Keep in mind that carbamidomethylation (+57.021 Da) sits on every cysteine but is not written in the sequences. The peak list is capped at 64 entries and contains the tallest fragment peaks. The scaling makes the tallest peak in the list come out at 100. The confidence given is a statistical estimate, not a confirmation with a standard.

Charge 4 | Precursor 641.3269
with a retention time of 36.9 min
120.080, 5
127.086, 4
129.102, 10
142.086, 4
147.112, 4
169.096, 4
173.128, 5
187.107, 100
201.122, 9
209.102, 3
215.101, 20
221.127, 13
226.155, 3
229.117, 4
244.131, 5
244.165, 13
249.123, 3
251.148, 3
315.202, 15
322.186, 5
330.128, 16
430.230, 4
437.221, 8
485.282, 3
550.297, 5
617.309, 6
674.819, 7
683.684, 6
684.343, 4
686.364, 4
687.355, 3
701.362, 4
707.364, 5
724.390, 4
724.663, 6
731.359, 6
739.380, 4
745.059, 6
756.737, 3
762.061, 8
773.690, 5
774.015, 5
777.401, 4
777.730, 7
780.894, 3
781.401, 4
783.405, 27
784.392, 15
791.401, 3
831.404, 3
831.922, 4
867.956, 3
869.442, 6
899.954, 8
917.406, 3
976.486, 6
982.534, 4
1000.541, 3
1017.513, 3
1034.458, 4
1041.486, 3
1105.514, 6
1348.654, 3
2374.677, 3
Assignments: y1 +K (147.112); y2 +P (244.165); y3 +A (315.202); y4 +D (430.230); y7 +M(+15.99)TI (791.401); y9 +GQ (976.486); y10 +E (1105.514); y11++ +K (617.309); y12 +N(+0.98) (1348.654); y12++ (674.819); y13++ +I (731.359); y14++ +V (780.894); y16++ +HT (899.954); y18+++ +HI (683.684); y19+++ +A (707.364); y20+++ +L (745.059); y21+++ +D (783.405); b2 +DV (215.101); b3 +D (330.128); y1-H2O (129.102); y2-H2O (226.155); y16-CH4SO++ (867.956); a2 (187.107); internal AP (169.096); internal TV-CO (173.128); internal TV (201.122); internal AH (209.102); internal DL (229.117); internal N(+0.98)K (244.131); internal HI (251.148); internal LAH (322.186); y14++ isotope (781.401)
Candidate: DVDLAHIHTVIN(+0.98)KEGQM(+15.99)TIDAPK (99%)
Mods: deamidation on N12 and oxidation on M17 | Chemical formula: C110H180N30O38S | Mass error: -0.4 ppm | Share of listed intensity explained: 67% | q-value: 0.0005 | From protein: Stress-induced protein 1 (sip-1, Q20363) | Protein's organism: Caenorhabditis elegans | Observed mass: 2561.278 Da

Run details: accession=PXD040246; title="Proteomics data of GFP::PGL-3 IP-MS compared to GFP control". The analysed material came from Caenorhabditis elegans. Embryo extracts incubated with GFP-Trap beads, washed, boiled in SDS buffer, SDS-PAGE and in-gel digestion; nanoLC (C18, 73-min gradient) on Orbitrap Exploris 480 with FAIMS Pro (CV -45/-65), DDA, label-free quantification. The proteins had been digested by trypsin. The instrument in this experiment was Orbitrap Exploris 480; ions were fragmented by HCD.